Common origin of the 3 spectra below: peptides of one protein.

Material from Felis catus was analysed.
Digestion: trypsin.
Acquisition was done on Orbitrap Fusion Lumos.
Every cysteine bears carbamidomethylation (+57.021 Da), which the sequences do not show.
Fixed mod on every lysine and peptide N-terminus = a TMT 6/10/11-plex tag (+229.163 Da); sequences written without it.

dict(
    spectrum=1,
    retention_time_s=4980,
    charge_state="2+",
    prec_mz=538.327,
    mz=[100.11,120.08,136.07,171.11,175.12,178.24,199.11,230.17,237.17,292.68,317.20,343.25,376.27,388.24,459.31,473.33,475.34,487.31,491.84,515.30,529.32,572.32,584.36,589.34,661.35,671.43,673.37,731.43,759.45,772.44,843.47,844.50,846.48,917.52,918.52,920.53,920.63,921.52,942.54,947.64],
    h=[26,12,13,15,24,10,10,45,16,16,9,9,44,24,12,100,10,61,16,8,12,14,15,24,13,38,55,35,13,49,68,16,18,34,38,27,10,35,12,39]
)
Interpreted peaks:
mz,ion
120.08,F immonium
175.12,y1
230.17,cleaved tag
317.20,b1
388.24,b2
459.31,a3
487.31,b3
529.32,prec-H2O^2
572.32,y5-NH3
584.36,b4
589.34,y5
731.43,b5
759.45,y7
844.50,b6
Proposed peptides: {"SAVPFLGR": "99%"}
Probably mixed in: LQSDVAVPTPK, 3+, precursor 538.33. Ions: y1 376.27, y2 473.33, y4 671.43, b4 673.37, b5 772.44, b6 843.47, b7 942.54

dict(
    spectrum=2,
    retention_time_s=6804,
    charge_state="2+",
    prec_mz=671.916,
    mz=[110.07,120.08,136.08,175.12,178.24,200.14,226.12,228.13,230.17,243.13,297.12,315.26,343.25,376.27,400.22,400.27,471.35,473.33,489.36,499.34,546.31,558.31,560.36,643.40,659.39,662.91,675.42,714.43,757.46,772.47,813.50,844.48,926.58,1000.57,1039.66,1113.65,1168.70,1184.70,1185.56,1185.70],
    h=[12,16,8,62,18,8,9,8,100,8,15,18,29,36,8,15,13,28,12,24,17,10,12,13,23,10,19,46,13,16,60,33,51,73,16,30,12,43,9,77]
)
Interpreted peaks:
mz,ion
175.12,y1
228.13,internal GAV
230.17,cleaved tag
243.13,internal LE
315.26,a1
343.25,b1
400.22,y3-NH3
400.27,b2
471.35,a3
499.34,b3
643.40,b5
662.91,prec-H2O^2
714.43,b6
757.46,y7
813.50,b7
844.48,y8
926.58,b8
1000.57,y10
1039.66,b9
1168.70,b10
Proposed peptides: {"LGVSGAVLLER": "99%"}

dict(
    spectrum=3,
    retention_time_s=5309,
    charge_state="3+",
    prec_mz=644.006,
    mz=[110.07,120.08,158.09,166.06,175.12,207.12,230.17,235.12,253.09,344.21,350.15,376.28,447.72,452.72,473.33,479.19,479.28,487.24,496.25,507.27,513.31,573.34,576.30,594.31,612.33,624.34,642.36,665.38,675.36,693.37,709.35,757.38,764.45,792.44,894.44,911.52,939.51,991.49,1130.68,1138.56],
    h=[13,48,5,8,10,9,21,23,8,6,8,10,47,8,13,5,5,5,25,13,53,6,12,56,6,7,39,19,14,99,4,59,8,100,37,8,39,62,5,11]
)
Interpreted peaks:
mz,ion
110.07,H immonium
120.08,F immonium
158.09,y1-NH3
175.12,y1
207.12,internal PH-CO
230.17,cleaved tag
235.12,internal PH
253.09,internal HD
344.21,b1
350.15,internal PHD
447.72,y8^2
479.19,internal PHDE
479.28,a2
487.24,y9-H2O^2
496.25,y9^2
507.27,b2
513.31,y5
576.30,b3-H2O
594.31,b3
624.34,y6-H2O
642.36,y6
665.38,a4
675.36,b4-H2O
693.37,b4
709.35,b10^2
757.38,y7
764.45,a5
792.44,b5
894.44,y8
911.52,a6
939.51,b6
991.49,y9
1138.56,y10
Proposed peptides: {"NYSVVFPHDEPLAGR": "99%"}

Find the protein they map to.
Sarcosine dehydrogenase (SARDH, A0ABI7VTS0).

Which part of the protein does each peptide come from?
LGVSGAVLLER (158-168), NYSVVFPHDEPLAGR (537-551), SAVPFLGR (873-880).

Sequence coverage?
They cover 3% of the protein, 34 of its 988 residues.